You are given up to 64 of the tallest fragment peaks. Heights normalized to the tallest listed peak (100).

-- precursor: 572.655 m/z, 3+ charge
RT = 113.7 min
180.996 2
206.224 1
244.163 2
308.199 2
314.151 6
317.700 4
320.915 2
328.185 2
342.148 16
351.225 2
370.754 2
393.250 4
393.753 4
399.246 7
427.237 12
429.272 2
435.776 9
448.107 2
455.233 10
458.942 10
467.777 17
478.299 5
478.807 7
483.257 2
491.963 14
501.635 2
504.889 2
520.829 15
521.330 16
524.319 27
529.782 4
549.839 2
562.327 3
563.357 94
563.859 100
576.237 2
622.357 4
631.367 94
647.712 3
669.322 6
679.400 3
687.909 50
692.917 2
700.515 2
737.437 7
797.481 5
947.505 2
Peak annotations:
| m/z | ion |
|---|---|
| 244.163 | y2 |
| 797.481 | y8 |
| 399.246 | y8²⁺ |
| 467.777 | y9²⁺ |
| 524.319 | y10²⁺ |
| 631.367 | y12²⁺ |
| 687.909 | y13²⁺ |
| 458.942 | y13³⁺ |
| 737.437 | y14²⁺ |
| 491.963 | y14³⁺ |
| 342.148 | b3 |
| 455.233 | b4 |
| 669.322 | b6 |
| 622.357 | y12-H2O²⁺ |
| 679.400 | y13-NH3²⁺ |
| 314.151 | a3 |
| 427.237 | a4 |
| 328.185 | internal VID |
Sequence: (pyro)-QMVIDVLHPGKATVPK
Estimated probability: 0.90
Alternative assignments: none close
Mods: cyclisation to pyroglutamate on the N-terminus
Calculated monoisotopic mass: 1714.9440 Da
Bond coverage: 7 of 15
Protein match: Small ribosomal subunit protein eS24 (RPS24, P62847)
Protein's organism: Homo sapiens
Order taken from the database: Q1-M2, D5-V6, P9-V14, P15-K16

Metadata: The specimen is from Homo sapiens. Sample details: material: peripheral blood mononuclear cells; clinical group: acute myeloid leukemia; extract: HLA-bound peptides (immunoprecipitation). The experiment did not involve protease digestion of the sample. Fragmented using CID.